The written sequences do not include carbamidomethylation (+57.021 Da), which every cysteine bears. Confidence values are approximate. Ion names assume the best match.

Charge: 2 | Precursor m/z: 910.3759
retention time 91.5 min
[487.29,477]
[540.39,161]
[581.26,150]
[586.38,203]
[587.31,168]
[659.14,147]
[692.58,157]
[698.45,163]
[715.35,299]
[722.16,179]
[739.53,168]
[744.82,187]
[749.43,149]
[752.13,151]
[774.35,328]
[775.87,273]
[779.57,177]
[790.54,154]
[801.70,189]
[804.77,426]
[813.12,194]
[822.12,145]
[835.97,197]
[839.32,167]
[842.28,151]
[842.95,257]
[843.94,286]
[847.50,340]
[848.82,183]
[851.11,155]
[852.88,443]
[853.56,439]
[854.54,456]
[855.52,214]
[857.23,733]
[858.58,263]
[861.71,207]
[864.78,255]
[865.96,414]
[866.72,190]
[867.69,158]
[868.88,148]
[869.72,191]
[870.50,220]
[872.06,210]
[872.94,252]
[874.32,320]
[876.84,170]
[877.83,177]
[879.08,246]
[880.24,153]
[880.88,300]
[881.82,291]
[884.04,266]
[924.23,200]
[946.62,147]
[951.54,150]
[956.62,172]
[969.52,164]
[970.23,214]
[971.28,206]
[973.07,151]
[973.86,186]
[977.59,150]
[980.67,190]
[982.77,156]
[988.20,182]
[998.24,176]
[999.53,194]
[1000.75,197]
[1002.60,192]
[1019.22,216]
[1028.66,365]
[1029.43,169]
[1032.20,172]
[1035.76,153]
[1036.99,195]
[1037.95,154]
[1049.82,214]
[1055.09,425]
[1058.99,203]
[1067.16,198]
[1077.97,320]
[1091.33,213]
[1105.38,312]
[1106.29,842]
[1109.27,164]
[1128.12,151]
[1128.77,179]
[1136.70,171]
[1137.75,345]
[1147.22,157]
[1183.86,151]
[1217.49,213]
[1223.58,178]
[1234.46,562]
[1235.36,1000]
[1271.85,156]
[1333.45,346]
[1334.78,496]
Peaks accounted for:
| m/z | ion |
|---|---|
| 487.29 | b5 |
| 586.38 | b6 |
| 715.35 | b7 |
| 1105.38 | y9 |
| 1223.58 | b11 |
| 1234.46 | y10 |
| 1333.45 | y11 |
Likeliest peptide: DSNAVVECFNSYQSEA - highly likely, 90%
Molecular formula: C75H110N20O31S; Calculated mass: 1818.7367 Da; Precursor error: +0.3 ppm; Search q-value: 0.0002; Protein's organism: Schizosaccharomyces pombe; Order not shown by the fragments: D1-V5, C8-S11, Y12-A16

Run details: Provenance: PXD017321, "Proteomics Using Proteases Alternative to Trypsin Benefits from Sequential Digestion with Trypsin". This sample is of Schizosaccharomyces pombe OY26 origin. Recorded for this sample: strain: oy26; material: whole cell lysate; extract: in-gel digest with AspN. The proteins underwent Asp-N digestion. The mass spectrometer used was LTQ Orbitrap Elite, with CID as the fragmentation method. Fragment masses are of low resolution, good to about 0.5 m/z.